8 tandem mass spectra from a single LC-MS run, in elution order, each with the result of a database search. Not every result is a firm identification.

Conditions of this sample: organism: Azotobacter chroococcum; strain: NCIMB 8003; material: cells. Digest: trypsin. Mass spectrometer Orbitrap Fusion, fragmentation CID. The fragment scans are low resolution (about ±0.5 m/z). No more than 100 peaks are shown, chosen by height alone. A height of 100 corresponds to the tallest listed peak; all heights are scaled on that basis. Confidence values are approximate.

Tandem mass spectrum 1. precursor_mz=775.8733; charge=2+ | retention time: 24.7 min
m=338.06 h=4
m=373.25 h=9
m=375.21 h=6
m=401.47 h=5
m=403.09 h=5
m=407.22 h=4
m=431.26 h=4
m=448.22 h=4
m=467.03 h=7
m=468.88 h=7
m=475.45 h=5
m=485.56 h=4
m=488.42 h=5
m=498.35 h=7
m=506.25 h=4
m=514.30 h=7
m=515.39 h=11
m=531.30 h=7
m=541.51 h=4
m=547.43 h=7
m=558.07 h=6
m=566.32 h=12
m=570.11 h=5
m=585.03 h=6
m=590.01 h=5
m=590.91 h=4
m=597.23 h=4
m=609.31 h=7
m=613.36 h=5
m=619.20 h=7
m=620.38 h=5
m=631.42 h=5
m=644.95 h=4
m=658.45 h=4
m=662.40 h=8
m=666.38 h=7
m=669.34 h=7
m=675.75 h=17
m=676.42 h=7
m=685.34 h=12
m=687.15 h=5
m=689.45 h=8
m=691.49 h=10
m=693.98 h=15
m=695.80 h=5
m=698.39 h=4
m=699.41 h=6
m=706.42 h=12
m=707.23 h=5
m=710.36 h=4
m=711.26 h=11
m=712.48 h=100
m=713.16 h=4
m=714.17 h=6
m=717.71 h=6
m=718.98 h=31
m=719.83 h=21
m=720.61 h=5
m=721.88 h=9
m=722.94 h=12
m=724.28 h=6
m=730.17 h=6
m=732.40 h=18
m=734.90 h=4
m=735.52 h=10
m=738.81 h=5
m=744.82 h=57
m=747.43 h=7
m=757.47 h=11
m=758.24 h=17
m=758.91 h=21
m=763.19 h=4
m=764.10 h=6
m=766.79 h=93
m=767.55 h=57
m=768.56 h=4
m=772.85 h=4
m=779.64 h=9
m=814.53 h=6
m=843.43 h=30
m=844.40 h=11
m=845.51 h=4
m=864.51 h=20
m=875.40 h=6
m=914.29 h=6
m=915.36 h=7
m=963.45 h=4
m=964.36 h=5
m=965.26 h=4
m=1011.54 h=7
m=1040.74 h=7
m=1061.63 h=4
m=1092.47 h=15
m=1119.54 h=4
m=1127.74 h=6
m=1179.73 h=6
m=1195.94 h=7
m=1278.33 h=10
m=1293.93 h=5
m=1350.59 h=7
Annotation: 475.45 y3; 706.42 y6; 864.51 y8; 963.45 y9; 1092.47 y10; 1179.73 y11; 1350.59 y14; 675.75 y14++; 631.42 y5-H2O; 669.34 b8-H2O; 431.26 a6; 766.79 p-H2O++; 707.23 y6 isotope
Call: ISGGGSEVSAGSSHYR
Assignment confidence: very high, 99%
Error: +12.9 ppm
Intensity explained: 19%
Backbone bonds with an ion: 7 of 15

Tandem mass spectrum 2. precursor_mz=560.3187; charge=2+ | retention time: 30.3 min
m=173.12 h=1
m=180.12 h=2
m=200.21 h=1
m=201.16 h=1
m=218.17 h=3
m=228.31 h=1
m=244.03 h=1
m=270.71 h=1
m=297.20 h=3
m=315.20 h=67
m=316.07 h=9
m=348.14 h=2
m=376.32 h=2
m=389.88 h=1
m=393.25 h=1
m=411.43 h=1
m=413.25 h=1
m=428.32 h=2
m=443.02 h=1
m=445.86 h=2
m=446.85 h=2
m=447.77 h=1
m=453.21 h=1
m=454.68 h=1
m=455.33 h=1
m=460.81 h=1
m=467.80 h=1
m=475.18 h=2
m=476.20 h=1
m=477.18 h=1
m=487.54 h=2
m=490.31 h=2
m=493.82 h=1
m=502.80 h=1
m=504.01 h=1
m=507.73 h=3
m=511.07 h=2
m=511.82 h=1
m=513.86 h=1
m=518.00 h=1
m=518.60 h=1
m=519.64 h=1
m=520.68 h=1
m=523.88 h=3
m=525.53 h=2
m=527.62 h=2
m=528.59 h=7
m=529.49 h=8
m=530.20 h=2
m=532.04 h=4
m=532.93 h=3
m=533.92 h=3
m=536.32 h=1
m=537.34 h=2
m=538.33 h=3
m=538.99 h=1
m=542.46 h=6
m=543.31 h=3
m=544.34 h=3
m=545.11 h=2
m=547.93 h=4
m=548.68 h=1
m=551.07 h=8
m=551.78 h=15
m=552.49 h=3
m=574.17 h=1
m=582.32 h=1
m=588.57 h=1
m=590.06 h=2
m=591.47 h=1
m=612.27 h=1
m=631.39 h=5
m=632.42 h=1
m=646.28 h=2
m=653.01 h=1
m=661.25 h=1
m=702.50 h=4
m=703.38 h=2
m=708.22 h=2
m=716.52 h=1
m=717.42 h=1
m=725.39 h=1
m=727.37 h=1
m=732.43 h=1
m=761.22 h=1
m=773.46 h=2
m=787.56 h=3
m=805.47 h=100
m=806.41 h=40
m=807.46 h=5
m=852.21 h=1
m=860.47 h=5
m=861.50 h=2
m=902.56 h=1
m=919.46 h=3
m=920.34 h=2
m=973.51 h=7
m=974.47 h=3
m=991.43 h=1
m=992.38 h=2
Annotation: 218.17 y2; 315.20 y3; 529.49 y5; 919.46 y8; 805.47 b7; 973.51 b9; 297.20 y3-H2O; 787.56 b7-H2O; 551.07 p-H2O++; 806.41 b7 isotope; 974.47 b9 isotope
Call: VTSFRVDPAK
Assignment confidence: low, 60%
Next best: something else - low, 40%

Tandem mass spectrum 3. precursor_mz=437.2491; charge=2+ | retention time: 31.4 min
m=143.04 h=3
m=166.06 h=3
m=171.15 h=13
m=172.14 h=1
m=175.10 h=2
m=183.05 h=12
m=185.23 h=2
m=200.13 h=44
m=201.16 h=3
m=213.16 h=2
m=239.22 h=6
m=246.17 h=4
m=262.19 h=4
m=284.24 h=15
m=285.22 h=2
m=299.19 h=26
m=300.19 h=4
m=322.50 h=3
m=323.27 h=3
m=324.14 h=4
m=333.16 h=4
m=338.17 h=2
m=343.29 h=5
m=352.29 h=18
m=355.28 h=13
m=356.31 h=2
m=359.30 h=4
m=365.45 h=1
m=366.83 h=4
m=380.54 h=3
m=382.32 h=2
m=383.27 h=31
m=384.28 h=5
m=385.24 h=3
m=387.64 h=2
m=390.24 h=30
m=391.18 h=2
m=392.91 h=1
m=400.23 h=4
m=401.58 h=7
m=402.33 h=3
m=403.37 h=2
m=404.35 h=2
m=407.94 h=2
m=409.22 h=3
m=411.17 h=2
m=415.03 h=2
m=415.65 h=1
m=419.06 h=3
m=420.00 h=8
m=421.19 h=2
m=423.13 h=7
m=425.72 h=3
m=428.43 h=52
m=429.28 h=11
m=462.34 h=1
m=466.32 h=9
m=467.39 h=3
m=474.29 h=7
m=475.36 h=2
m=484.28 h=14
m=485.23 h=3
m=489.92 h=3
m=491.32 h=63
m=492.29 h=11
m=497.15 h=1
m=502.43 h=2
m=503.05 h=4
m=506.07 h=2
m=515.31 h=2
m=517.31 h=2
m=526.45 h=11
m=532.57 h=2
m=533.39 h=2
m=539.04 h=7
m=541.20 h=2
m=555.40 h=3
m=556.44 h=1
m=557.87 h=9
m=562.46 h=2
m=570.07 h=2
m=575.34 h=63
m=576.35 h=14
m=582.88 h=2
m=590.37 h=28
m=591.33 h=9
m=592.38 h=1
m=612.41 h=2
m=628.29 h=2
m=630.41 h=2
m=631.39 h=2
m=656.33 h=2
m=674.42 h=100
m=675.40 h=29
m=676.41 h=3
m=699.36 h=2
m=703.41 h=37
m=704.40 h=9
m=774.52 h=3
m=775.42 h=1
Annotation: 246.17 y2; 359.30 y3; 474.29 y4; 575.34 y5; 674.42 y6; 200.13 b2; 299.19 b3; 400.23 b4; 515.31 b5; 183.05 b2-NH3; 382.32 b4-H2O; 383.27 b4-NH3; 428.43 p-H2O++; 384.28 b4-NH3 isotope; 475.36 y4 isotope; 576.35 y5 isotope; 675.40 y6 isotope
Call: AQVTDLAR
Assignment confidence: high, 85%
Next best: AQVTDIAR - very low, 10%
The sequence fits with Ile and with Leu.
Error: +13.8 ppm
Intensity explained: 45%
Backbone bonds with an ion: 5 of 7

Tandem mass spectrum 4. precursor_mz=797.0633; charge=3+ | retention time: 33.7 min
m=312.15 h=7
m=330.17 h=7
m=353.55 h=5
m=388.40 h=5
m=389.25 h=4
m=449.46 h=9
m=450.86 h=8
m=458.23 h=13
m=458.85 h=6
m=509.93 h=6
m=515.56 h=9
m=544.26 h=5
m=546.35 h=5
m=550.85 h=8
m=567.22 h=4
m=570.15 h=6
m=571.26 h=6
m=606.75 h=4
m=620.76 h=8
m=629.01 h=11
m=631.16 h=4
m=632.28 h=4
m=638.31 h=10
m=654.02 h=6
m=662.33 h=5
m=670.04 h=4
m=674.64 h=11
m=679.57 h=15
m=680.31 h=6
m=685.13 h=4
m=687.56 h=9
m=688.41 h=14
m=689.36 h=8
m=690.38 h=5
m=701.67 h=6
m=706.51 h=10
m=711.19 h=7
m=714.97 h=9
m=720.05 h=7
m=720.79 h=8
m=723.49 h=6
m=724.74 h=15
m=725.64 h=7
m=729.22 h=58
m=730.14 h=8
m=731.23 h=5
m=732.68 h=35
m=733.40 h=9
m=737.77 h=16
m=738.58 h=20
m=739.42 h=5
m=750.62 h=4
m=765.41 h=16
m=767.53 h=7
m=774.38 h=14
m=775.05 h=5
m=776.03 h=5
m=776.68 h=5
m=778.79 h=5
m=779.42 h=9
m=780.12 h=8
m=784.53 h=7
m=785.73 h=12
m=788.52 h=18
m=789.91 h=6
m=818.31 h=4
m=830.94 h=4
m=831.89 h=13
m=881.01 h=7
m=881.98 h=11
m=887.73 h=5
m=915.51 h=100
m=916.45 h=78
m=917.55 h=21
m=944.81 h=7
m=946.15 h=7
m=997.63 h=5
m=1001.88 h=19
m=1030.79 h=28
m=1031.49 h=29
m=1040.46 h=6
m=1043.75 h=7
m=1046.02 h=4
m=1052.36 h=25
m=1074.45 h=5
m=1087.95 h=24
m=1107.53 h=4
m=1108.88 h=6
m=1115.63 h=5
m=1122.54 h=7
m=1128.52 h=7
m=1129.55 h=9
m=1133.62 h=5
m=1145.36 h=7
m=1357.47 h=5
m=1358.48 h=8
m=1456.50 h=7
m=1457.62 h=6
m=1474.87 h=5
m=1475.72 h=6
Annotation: 818.31 y7; 915.51 y8; 458.23 y8++; 1128.52 y10; 629.01 y11++; 881.01 y15++; 1030.79 y18++; 687.56 y18+++; 330.17 b3; 1133.62 b10; 567.22 b10++; 688.41 b12++; 737.77 b13++; 312.15 b3-H2O; 679.57 b12-H2O++; 729.22 b13-H2O++ or b13-NH3++
Call: EAEPTTHFGYQNVPESQKAQK
Assignment confidence: high, 90%
Error: +14.0 ppm
Intensity explained: 28%
Backbone bonds with an ion: 7 of 20

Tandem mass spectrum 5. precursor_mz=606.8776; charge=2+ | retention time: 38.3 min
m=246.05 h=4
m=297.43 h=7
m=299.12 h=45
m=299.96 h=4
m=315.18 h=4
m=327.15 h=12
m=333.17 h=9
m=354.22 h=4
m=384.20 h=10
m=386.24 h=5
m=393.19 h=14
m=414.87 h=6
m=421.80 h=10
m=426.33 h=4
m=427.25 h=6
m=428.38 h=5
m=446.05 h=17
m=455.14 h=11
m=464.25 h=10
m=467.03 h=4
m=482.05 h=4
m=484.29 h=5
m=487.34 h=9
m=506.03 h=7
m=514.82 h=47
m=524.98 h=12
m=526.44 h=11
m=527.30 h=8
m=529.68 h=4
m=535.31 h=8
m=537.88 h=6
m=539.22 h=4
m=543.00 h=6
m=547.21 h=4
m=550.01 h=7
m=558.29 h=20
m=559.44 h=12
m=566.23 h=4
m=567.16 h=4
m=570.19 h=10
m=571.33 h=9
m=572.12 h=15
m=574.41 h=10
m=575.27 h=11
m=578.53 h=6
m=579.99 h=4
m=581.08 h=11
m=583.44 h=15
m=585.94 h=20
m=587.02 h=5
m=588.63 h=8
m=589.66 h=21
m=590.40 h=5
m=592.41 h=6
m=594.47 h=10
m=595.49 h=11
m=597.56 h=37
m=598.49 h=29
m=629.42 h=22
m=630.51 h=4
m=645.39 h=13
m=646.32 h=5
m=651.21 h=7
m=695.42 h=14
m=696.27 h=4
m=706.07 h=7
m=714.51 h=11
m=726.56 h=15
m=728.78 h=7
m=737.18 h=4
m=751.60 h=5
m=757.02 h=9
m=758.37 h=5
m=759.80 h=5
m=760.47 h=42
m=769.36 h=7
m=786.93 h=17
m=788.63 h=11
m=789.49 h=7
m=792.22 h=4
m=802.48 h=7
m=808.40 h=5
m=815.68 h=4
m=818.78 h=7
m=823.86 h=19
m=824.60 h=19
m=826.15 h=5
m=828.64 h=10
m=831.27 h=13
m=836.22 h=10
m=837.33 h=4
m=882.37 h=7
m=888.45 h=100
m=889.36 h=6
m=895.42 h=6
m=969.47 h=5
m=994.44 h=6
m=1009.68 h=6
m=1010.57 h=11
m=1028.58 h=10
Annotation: 487.34 y5; 558.29 y6; 629.42 y7; 828.64 y9; 1028.58 y11; 514.82 y11++; 726.56 b8; 1009.68 b11; 299.12 y3-H2O; 1010.57 y11-H2O; 597.56 p-H2O++; 630.51 y7 isotope
Call: AIAEAKAAGLLGK
Assignment confidence: high, 85%
Next best: something else - very low, 15%
Error: +13.9 ppm
Intensity explained: 21%
Backbone bonds with an ion: 6 of 12

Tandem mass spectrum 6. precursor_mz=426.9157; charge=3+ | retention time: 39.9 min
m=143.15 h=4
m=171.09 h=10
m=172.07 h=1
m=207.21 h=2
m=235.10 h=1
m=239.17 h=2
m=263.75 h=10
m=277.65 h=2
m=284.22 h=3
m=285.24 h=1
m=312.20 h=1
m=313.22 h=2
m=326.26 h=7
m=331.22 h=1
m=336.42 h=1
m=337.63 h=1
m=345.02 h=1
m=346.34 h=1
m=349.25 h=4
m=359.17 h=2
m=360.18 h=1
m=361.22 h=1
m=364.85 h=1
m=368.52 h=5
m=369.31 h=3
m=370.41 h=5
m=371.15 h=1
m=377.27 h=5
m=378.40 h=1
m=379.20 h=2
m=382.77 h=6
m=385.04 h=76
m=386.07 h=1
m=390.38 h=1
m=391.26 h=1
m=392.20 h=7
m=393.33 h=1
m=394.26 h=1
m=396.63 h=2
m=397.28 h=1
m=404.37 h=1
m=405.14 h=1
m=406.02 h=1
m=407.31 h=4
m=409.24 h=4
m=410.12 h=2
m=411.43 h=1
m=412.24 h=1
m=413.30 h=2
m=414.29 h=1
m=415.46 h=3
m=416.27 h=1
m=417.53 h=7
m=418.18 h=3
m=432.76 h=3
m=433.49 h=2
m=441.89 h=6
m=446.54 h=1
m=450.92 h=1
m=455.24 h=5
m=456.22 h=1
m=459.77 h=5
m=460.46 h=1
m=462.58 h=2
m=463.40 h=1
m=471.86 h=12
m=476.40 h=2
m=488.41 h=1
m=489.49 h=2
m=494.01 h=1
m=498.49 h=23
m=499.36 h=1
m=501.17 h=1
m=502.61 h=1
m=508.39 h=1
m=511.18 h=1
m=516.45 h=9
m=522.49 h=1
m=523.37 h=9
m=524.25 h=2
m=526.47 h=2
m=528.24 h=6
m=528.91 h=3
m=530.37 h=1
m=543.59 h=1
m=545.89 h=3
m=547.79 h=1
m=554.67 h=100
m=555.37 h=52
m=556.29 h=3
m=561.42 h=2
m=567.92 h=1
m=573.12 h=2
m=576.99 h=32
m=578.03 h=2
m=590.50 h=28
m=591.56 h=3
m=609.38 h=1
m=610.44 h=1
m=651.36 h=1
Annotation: 377.27 y6++; 441.89 y7++; 498.49 y8++; 554.67 y9++; 590.50 y10++; 171.09 b2; 284.22 b3; 263.75 b5++; 143.15 a2
Call: VALLEQHELAR
Assignment confidence: high, 95%
Error: +12.6 ppm
Intensity explained: 34%
Backbone bonds with an ion: 5 of 10

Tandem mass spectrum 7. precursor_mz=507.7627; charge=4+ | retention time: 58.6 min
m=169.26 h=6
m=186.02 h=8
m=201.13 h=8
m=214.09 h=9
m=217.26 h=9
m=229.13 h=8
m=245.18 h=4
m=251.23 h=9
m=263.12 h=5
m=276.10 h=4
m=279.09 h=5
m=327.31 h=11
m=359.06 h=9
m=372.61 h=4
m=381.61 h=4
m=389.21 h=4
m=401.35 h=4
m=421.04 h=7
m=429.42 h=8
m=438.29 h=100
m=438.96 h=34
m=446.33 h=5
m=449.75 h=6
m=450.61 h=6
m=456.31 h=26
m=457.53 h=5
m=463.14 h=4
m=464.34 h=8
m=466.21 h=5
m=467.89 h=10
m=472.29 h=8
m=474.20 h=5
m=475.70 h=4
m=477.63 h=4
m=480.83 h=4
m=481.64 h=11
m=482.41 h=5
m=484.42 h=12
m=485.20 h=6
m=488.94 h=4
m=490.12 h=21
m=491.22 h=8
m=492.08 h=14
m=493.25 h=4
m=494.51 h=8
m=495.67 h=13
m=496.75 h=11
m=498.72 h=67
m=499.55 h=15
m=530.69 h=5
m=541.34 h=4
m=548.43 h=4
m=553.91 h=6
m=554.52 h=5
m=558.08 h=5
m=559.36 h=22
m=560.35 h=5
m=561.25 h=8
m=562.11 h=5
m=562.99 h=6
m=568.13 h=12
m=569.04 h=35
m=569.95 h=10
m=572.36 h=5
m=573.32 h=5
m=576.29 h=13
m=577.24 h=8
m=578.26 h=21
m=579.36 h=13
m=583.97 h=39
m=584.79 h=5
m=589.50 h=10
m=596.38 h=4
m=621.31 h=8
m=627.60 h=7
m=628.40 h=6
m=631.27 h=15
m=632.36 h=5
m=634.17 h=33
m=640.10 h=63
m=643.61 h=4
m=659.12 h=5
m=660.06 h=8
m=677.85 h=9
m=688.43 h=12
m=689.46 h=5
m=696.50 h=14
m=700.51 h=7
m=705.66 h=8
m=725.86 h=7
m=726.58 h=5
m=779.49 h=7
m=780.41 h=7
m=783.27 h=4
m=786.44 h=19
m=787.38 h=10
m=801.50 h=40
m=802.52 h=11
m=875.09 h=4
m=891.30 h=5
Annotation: 438.29 y7++; 495.67 y8++; 569.04 y9++; 634.17 y10++; 677.85 y11++; 484.42 y12+++; 583.97 y15+++; 279.09 b2; 464.34 b4; 578.26 b5; 891.30 b8; 201.13 y2-NH3; 251.23 a2
Call: FMGQNPSEFDPRKYLAK
Assignment confidence: very high, 98%
Error: +13.9 ppm
Intensity explained: 26%
Backbone bonds with an ion: 8 of 16

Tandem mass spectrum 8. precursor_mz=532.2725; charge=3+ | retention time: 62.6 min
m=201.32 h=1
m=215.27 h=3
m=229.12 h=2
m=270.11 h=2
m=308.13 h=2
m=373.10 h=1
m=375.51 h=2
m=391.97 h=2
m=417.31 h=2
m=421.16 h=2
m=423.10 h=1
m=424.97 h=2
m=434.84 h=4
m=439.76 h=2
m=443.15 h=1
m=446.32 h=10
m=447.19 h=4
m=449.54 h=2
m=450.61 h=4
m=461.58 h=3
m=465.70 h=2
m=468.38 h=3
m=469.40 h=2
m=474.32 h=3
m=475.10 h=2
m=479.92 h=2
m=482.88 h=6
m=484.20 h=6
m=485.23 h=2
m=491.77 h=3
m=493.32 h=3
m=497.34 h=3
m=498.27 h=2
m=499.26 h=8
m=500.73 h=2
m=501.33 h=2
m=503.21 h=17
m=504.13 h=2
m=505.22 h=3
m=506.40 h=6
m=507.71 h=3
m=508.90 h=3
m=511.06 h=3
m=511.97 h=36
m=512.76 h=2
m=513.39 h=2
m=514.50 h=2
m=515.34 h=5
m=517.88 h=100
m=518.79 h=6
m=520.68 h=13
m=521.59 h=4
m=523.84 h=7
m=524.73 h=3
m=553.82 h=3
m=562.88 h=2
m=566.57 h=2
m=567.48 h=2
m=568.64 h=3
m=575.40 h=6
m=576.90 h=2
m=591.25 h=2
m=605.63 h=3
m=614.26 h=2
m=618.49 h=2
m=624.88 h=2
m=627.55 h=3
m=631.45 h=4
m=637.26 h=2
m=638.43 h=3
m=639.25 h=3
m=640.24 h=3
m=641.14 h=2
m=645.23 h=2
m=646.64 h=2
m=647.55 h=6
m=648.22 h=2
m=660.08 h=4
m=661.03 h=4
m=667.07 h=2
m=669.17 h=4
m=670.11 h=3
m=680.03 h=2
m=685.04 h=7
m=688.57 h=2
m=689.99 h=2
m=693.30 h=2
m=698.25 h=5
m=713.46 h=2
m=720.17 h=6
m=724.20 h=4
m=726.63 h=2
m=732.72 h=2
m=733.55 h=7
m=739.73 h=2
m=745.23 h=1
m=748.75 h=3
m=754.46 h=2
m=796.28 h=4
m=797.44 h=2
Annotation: nothing assigned
Call: unidentified